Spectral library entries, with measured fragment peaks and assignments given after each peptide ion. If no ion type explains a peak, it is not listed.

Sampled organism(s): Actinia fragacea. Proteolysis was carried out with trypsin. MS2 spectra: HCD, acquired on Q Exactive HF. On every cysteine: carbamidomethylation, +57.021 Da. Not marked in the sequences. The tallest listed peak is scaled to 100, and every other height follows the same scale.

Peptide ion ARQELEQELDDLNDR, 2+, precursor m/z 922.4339
101.071	21	imm. Q
175.118	100	y1
211.117	16	b2-NH3
228.133	17	internal-LN
230.112	10	internal-QE-CO
258.107	13	internal-QE
273.117	11	y2-NH3
485.244	15	b4
517.271	96	y4
632.295	79	y5
727.365	28	b6
799.857	13	y13-H2O^2+
860.404	13	y7
913.929	50	parent-NH3^2+
984.466	12	b8
1117.505	18	y9
1212.579	62	b10
1246.539	15	y10
1327.601	85	b11
1359.626	15	y11
1669.752	55	b14
Confidence: 90%

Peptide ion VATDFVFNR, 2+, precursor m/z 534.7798
120.081	49	imm. F
143.118	82	a2
145.097	15	internal-AT-CO
171.113	76	b2
173.092	15	internal-AT
175.119	28	y1
189.087	8	internal-TD-CO
199.072	7	internal-TD-H2O
217.082	18	internal-TD
234.124	11	internal-FN-CO
254.150	7	b3-H2O
262.118	7	internal-FN
272.136	8	y2-NH3
289.162	10	y2
364.150	13	internal-TDF
419.204	11	y3-NH3
436.231	58	y3
476.238	16	y8-H2O^2+
682.367	95	y5
797.394	53	y6
898.438	100	y7
951.467	9	y8-H2O
969.479	47	y8
Confidence: 99%